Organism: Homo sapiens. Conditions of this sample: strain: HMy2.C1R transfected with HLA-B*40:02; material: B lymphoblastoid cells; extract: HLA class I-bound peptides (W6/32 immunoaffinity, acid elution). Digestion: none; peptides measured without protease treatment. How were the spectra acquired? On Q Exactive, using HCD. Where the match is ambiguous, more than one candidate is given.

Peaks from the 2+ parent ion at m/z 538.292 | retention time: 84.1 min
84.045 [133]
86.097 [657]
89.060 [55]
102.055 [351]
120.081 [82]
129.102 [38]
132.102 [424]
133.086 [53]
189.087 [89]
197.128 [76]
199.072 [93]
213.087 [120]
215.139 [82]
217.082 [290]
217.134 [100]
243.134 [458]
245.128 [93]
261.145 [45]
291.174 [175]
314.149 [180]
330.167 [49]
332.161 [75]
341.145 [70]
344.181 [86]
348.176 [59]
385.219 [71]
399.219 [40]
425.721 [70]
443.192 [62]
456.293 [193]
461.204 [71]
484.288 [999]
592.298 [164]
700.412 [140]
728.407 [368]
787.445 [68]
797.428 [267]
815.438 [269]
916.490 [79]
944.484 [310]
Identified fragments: y1 +L at 132.102, y2 +E at 261.145, y3 +S at 348.176, y5 +PF at 592.298, b3 +RDI at 385.219, b4 +V at 484.288, b5^2 +P at 291.174, b6 +F at 728.407, b7 +S at 815.438, b8 +E at 944.484, y2-H2O at 243.134, y3-H2O at 330.167, b7-H2O at 797.428, b7-H2O^2 at 399.219, a4 at 456.293, a6 at 700.412, a7 at 787.445, a8 at 916.490, internal SE-CO at 189.087, internal VP at 197.128, internal SE-H2O at 199.072, internal SE at 217.082, internal PF-CO at 217.134, internal PF at 245.128, internal PFS-H2O at 314.149, internal PFS at 332.161, internal PFSE at 461.204, E-H2O immonium at 84.045, L/I immonium at 86.097, E immonium at 102.055, F immonium at 120.081
Interpretation: RDIVPFSEL
Confidence in the match: very high
Mods: none | Calculated monoisotopic mass: 1074.5710 Da | Intensity explained: 91% | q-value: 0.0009 | Observed mass: 1074.569 Da